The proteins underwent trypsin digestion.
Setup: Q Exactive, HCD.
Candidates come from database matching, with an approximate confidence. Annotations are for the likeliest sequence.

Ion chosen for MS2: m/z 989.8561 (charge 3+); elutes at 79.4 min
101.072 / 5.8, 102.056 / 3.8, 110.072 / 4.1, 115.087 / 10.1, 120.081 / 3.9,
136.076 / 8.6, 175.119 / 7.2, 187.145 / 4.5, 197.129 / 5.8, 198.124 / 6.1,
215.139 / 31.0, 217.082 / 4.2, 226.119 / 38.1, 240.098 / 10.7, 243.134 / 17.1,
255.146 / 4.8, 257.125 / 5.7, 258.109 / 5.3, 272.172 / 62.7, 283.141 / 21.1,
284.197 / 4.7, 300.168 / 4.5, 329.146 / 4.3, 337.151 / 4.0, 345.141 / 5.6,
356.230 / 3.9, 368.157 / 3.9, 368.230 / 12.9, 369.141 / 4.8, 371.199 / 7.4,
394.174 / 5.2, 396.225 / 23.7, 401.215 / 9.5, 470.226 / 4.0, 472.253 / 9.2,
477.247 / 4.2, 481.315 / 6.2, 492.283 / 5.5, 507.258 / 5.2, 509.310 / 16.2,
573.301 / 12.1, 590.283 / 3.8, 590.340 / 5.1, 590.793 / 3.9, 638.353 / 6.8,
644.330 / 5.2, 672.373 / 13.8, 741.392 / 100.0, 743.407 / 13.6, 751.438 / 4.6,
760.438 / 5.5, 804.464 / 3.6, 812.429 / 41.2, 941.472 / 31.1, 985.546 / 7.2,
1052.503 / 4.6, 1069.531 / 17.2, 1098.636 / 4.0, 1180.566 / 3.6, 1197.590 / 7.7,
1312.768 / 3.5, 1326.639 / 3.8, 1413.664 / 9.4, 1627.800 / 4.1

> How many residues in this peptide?
The peptide is 26 residues long.

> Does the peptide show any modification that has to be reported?
Yes, modified as follows: a diglycine remnant of ubiquitin on K10.

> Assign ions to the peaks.
101.07 = immonium Q, 102.06 = immonium E, 136.08 = immonium Y, 175.12 = y(1), 198.12 = internal-PQ-CO, 215.14 = a(2), 217.08 = internal-SE, 226.12 = internal-PQ, 240.10 = internal-EQ-H2O, 243.13 = b(2), 255.15 = y(2)-NH3, 257.13 = internal-QQ, 258.11 = internal-EQ, 272.17 = y(2), 283.14 = internal-PQG, 284.20 = internal-GLL, 329.15 = internal-QEA, 345.14 = internal-SEQ, 356.23 = internal-K(gg)L, 371.20 = y(7)²⁺, 396.23 = internal-PQGL, 401.22 = y(3), 470.23 = internal-PATAE, 472.25 = y(4), 477.25 = internal-YAK(gg), 507.26 = b(5)-H2O, 509.31 = internal-PQGLL, 573.30 = y(5), 638.35 = b(6), 672.37 = internal-PQGLLY, 741.39 = y(7), 751.44 = b(7), 812.43 = y(8), 941.47 = y(9), 985.55 = b(9), 1052.50 = y(10)-NH3, 1069.53 = y(10), 1180.57 = y(11)-NH3, 1197.59 = y(11), 1326.64 = y(12), 1413.66 = y(13), 1627.80 = y(15)

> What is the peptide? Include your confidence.
LEPQGLLYAK(gg)LTLSEQQEAPATAEPR (confidence 0.99)

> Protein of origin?
Rho GTPase-activating protein SYDE1 (SYDE1, Q6ZW31), residues 369 to 394.